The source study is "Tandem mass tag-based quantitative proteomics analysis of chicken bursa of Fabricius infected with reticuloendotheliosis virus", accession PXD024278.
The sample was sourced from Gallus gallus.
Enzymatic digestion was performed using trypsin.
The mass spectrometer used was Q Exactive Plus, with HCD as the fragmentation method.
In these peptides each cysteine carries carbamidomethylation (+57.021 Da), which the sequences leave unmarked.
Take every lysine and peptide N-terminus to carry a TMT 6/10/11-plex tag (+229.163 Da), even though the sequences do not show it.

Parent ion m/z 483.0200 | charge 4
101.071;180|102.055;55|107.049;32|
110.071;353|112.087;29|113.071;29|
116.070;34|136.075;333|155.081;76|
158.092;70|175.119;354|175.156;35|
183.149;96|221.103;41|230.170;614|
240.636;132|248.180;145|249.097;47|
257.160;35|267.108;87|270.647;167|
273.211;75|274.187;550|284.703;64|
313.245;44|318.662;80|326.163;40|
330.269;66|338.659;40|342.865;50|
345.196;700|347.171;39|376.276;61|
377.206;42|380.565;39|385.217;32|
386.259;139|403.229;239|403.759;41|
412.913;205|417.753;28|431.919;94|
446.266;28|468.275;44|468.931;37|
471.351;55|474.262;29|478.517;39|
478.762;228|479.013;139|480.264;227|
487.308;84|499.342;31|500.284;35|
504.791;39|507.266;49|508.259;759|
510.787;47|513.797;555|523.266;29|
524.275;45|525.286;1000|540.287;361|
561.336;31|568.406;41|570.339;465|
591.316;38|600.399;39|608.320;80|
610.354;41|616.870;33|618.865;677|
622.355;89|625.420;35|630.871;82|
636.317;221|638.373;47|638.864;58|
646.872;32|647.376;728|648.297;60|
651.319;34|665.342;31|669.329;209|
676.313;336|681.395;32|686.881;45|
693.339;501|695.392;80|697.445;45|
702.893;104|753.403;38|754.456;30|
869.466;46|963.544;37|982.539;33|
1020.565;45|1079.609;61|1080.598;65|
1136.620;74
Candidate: DYQGPLKEHEVR
Match confidence: very strong
Other candidates: none
Calculated monoisotopic mass: 1928.0522 Da
Explained intensity: 77%
Marked peaks:
101.07 → imm Q
102.06 → imm E
110.07 → imm H
112.09 → imm R-NH3
136.08 → imm Y
155.08 → int. GP
158.09 → y1-NH3
175.12 → y1
230.17 → cleaved tag
249.10 → int. EH-H2O
257.16 → y2-NH3
267.11 → int. EH
270.65 → y4 2+
274.19 → y2
326.16 → y5-H2O 2+
342.87 → y6 3+
345.20 → b1
380.57 → y7 3+
385.22 → y3-H2O
403.23 → y3
412.91 → y8 3+
431.92 → y9 3+
471.35 → int. LK
478.52 → p-H2O 4+
478.76 → p-NH3 4+
479.01 → p-NH3 4+ iso1
480.26 → a2
487.31 → int. KE
504.79 → y6-H2O 2+
508.26 → b2
513.80 → y6 2+
523.27 → y4-NH3
540.29 → y4
561.34 → y7-H2O 2+
570.34 → y7 2+
608.32 → a3
610.35 → y8-NH3 2+
618.87 → y8 2+
622.36 → b7-NH3 2+
625.42 → int. GPLK
630.87 → b7 2+
636.32 → b3
638.37 → y9-H2O 2+
638.86 → y9-NH3 2+
647.38 → y9 2+
651.32 → y5-H2O
665.34 → a4
669.33 → y5
676.31 → b4-NH3
686.88 → b8-NH3 2+
693.34 → b4
695.39 → b8 2+
697.45 → int. PLKE
702.89 → y10-NH3 2+
753.40 → int. KEHE
869.47 → b11-NH3 2+
963.54 → int. PLKEHE